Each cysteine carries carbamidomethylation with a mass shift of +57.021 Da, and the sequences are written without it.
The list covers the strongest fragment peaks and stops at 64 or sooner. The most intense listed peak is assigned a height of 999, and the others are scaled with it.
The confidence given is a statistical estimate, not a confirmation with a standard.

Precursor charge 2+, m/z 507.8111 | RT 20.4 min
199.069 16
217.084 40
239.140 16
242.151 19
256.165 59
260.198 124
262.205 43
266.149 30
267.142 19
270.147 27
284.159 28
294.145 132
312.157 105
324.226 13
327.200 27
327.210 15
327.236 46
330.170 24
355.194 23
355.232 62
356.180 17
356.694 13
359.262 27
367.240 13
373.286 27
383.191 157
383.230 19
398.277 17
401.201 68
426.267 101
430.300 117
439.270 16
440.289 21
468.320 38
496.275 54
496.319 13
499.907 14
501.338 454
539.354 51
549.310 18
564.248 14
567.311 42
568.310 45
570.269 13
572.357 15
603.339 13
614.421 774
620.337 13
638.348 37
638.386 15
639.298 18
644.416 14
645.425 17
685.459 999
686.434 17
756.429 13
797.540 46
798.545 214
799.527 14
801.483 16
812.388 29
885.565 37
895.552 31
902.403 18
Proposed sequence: ESLALAAVLK
Chance of being right: 60%
Other possibilities: ESIALAAVLK - 35%
Neutral mass: 1013.608 Da
Assigned peaks, taking the likeliest candidate: 199.069 b2-H2O | 217.084 b2 | 242.151 internal AAV | 256.165 internal ALA | 260.198 y2 | 312.157 b3-H2O | 327.200 internal ALAA | 330.170 b3 | 355.232 internal LAAV | 359.262 y3 | 383.191 b4-H2O | 401.201 b4 | 430.300 y4 | 496.275 b5-H2O | 501.338 y5 | 567.311 b6-H2O | 614.421 y6 | 638.348 b7-H2O | 685.459 y7 | 798.545 y8 | 885.565 y9

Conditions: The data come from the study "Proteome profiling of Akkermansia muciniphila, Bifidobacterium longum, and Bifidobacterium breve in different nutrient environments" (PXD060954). Biological source: Akkermansia muciniphila ATCC BAA-835. Protease used: trypsin. Acquired on timsTOF Pro.